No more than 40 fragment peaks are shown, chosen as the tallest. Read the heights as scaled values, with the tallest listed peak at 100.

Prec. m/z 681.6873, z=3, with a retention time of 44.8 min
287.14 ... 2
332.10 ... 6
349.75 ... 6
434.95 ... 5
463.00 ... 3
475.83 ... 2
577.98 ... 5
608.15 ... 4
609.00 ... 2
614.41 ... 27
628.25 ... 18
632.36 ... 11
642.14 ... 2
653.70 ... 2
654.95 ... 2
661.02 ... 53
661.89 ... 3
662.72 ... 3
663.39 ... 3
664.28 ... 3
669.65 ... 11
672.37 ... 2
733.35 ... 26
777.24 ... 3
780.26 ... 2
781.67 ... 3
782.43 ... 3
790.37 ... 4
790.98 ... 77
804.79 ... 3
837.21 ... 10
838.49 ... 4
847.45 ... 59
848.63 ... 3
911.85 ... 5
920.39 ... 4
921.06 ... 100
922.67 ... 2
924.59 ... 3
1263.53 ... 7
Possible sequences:
- TTFIDTTPELFEFPKTR, 90%
PTMs: none
Molecular formula: C95H143N21O29
Calculated mass: 2042.0361 Da
Precursor mass error: +2.0 ppm
Share of listed intensity explained: 79%
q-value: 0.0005
Organism: Trichococcus patagoniensis
Residues the ladder does not order: P8-F11, E12-R17
Ion assignments:
777.24 → y6
1263.53 → y10
632.36 → y10(2+)
733.35 → y12(2+)
790.98 → y13(2+)
847.45 → y14(2+)
921.06 → y15(2+)
614.41 → y15(3+)
463.00 → b4
577.98 → b5
780.26 → b7
781.67 → y13-H2O(2+)
911.85 → y15-H2O(2+)
332.10 → b3-H2O
661.02 → b6-H2O
661.89 → b6-H2O isotope

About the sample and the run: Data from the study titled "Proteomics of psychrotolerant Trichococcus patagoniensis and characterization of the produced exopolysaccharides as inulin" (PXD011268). The sample originates from Trichococcus patagoniensis. Experimental condition: strain: DSM 18806T; material: cells; treatment: growth at 30 °C; extract: French press lysate, in-gel tryptic digest; fraction: gel slice b. Proteins were proteolysed with trypsin. Instrument = LTQ Orbitrap; fragmentation = CID. Low-resolution MS/MS; allow 0.5 m/z on fragment masses.